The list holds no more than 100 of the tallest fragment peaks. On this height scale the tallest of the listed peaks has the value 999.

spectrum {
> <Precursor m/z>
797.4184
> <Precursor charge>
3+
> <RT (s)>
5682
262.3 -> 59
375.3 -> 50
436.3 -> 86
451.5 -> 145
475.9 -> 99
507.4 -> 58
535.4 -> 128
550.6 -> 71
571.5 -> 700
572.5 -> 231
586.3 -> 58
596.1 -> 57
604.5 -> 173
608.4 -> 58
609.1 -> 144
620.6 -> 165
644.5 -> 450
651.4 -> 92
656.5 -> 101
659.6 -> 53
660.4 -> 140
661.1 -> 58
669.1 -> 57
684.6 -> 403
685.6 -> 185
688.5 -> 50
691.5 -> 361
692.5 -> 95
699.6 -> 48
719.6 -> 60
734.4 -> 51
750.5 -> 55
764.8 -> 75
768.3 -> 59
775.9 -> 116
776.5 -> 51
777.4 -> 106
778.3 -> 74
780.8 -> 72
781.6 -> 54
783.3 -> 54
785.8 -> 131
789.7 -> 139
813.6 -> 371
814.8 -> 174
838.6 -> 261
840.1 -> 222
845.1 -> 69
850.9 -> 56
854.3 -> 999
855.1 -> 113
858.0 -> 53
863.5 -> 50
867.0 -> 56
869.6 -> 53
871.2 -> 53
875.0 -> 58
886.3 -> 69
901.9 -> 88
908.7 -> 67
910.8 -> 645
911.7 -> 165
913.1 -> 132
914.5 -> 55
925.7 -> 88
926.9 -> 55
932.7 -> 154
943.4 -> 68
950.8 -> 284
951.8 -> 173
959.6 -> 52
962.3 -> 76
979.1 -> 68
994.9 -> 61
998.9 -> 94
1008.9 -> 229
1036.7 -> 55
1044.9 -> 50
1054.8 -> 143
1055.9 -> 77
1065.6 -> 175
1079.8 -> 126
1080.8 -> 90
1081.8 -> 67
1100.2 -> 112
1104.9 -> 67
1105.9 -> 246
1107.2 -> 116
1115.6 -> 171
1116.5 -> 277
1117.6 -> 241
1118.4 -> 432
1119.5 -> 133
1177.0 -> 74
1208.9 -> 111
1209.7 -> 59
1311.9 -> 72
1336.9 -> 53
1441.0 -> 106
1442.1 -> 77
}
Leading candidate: (+304.21)-MALAFSEQEEHELPVLSR
Conf.: 99%
PTMs: a TMTpro tag on the N-terminus
Share of listed intensity explained: 51%
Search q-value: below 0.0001
Protein: SAM and SH3 domain-containing protein 3 (SASH3, O75995)
Precursor neutral mass: 2389.233 Da
What each peak is:
y2: 262.3
y5: 571.5
y6: 684.6
y7: 813.6
y8^2+: 475.9
y9: 1079.8
y11: 1336.9
y11^2+: 669.1
y13^2+: 777.4
y15^2+: 886.3
b1: 436.3
b2: 507.4
b3: 620.6
b4: 691.5
b5: 838.6
b6: 925.7
b7: 1054.8
b9: 1311.9
b9^2+: 656.5
b10: 1441.0
b11^2+: 789.7
b12^2+: 854.3
b13^2+: 910.8
b15^2+: 1008.9
y8-H2O: 932.7
b7-H2O: 1036.7
b12-H2O^2+: 845.1
y8 or b14-NH3^2+: 950.8
y5 13C: 572.5
y6 13C: 685.6
b4 13C: 692.5
y7 13C: 814.8
b6 13C: 926.9
b7 13C: 1055.9
y9 13C: 1080.8
b10 13C: 1442.1

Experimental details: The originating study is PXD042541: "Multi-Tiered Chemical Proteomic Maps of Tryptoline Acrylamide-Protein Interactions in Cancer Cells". organism=Homo sapiens. Experimental condition: strain: Ramos; material: cells. Digest: trypsin. The peptide ions were fragmented by CID. MS2 resolution: low (0.5 m/z tolerance).